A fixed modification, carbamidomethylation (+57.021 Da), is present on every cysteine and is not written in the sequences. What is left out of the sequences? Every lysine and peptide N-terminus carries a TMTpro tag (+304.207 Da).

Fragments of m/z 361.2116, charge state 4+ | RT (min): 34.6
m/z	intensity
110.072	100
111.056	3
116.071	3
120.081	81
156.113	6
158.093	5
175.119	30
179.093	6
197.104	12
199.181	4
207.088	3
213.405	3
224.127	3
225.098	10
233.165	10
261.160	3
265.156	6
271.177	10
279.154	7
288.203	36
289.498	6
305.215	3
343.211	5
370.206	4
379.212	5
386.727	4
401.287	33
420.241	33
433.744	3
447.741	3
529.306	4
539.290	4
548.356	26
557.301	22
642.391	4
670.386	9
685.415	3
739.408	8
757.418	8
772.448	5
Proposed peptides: {"DHISHFILR": "99%"}
Mods: only the fixed ones | Calculated mass: 1440.8162 Da | Error: +0.7 ppm | Matched intensity: 92% | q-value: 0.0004 | Source protein: DNA primase large subunit (PRIM2, P49643) | Taxon: Homo sapiens
Peak identities: 110.07 imm H, 120.08 imm F, 158.09 y1-NH3, 175.12 y1, 197.10 int. SH-CO, 207.09 int. SH-H2O, 225.10 int. SH, 233.17 int. FI-CO, 261.16 int. FI, 271.18 y2-NH3, 279.15 b2²⁺, 288.20 y2, 305.22 intact tag, 343.21 y5²⁺, 370.21 b4-H2O²⁺, 379.21 b4²⁺, 386.73 y6²⁺, 401.29 y3, 420.24 b1, 447.74 b5²⁺, 529.31 a2, 539.29 b2-H2O, 548.36 y4, 557.30 b2, 642.39 a3, 670.39 b3, 685.42 y5, 739.41 b4-H2O, 757.42 b4, 772.45 y6

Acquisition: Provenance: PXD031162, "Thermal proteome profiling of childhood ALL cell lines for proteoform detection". Sample from Homo sapiens. Thermal proteome profiling of 20 childhood B cell precursor acute lymphoblastic leukemia cell lines was used to detect functional proteoform groups from peptide melting curves and to link proteoform thermal stability to drug sensitivity. Each TMTpro 16-plex set combines eight heating temperatures (41–63 °C) of two cell lines and was deeply fractionated by HiRIEF before LC-MS/MS. The sample: material: cells; health: childhood B cell precursor acute lymphoblastic leukemia; extract: soluble protein after heat treatment; fraction: 55. Proteolysis was carried out with trypsin. Measured on Q Exactive HF (HCD).